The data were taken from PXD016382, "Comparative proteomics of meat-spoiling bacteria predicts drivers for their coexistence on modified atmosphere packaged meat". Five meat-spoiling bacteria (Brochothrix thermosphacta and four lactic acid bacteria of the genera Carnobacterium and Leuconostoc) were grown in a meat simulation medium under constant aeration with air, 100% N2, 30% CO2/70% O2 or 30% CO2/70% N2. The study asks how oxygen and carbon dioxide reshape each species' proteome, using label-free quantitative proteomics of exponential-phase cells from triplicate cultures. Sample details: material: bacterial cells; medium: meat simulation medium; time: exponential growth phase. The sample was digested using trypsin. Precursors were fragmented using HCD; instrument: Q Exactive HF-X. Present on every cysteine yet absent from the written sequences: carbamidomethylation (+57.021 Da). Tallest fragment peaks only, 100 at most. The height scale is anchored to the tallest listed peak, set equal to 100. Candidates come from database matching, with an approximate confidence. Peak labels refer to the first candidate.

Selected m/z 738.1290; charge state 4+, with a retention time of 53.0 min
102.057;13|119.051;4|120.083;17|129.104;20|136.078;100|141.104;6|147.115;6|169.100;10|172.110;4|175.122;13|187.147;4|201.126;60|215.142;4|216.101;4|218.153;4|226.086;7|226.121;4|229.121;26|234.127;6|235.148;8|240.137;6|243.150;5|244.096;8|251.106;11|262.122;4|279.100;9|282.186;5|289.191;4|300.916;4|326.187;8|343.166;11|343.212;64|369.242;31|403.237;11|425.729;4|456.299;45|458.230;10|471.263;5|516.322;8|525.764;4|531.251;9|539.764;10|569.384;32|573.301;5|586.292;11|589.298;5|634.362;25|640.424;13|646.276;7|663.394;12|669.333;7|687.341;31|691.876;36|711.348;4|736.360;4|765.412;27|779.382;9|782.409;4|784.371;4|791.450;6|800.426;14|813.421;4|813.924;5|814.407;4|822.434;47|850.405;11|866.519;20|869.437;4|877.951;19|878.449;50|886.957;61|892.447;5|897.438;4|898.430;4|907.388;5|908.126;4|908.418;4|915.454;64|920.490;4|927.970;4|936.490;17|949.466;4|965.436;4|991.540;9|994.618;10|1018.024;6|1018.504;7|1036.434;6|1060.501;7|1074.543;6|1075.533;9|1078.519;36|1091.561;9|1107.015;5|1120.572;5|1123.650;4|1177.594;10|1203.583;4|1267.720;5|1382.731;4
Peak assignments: y(1) +R = 175.12 | y(3) +PA = 343.21 | y(3)++ = 172.11 | y(4) +L = 456.30 | y(5) +I = 569.38 | y(6) +A = 640.42 | y(7)++ +P = 369.24 | y(8) +E = 866.52 | y(9) +K = 994.62 | y(12) +GSE = 1267.72 | y(12)++ = 634.36 | y(13)++ +D = 691.88 | y(14)++ +F = 765.41 | y(15)++ +N = 822.43 | y(16)++ +E = 886.96 | y(17)++ +V = 936.49 | y(18)++ +Y = 1018.02 | y(19)++ +D = 1075.53 | b(2) +DI = 229.12 | b(3) +N = 343.17 | b(4) +K = 471.26 | b(5) +D = 586.29 | b(6) +T = 687.34 | b(7) +I = 800.43 | b(8) +D = 915.45 | b(8)++ = 458.23 | b(9) +Y = 1078.52 | b(9)++ = 539.76 | b(10) +V = 1177.59 | b(10)++ = 589.30 | b(13)++ +ENF = 784.37 | b(19)++ = 1107.02 | y(3)-NH3 = 326.19 | y(15)-H2O++ = 813.42 | y(15)-NH3++ = 813.92 | y(16)-H2O++ = 877.95 | y(16)-NH3++ = 878.45 | y(17)-NH3++ = 927.97 | b(6)-H2O = 669.33 | b(7)-H2O = 782.41 | b(8)-H2O = 897.44 | b(8)-NH3 = 898.43 | b(9)-H2O = 1060.50 | b(9)-NH3++ = 531.25 | a(2) = 201.13 | int PA-CO = 141.10 | int PA = 169.10 | int TI-CO = 187.15 | int TI = 215.14 | int EN-CO = 216.10 | int EN-H2O = 226.09 | int NF-CO = 234.13 | int NK = 243.15 | int EN = 244.10 | int DY-CO = 251.11 | int NF = 262.12 | int DY = 279.10 | int PAI = 282.19 | imm(E) = 102.06 | imm(F) = 120.08 | imm(Y) = 136.08
First choice: DINKDTIDYVENFDGSEKEPAILPAR (0.99)
PTMs: none
Theoretical neutral mass: 2948.4403 Da
Precursor error: +15.8 ppm
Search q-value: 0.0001
Protein's organism: Brochothrix thermosphacta
Observed mass: 2948.487 Da
Order not fixed by the main ion series: D1-I2, G15-E17, P24-A25
Looks chimeric with: LGEHNIDVLEGNEQFINAAK (3+), giving y(1) = 147.12 | y(2) = 218.15 | y(3) = 289.19 | y(4) = 403.24 | y(5) = 516.32 | y(6) = 663.39 | b(7) = 779.38 | y(7) = 791.45 | y(8) = 920.49 | b(9) = 991.54 | y(10) = 1091.56 | b(10) = 1120.57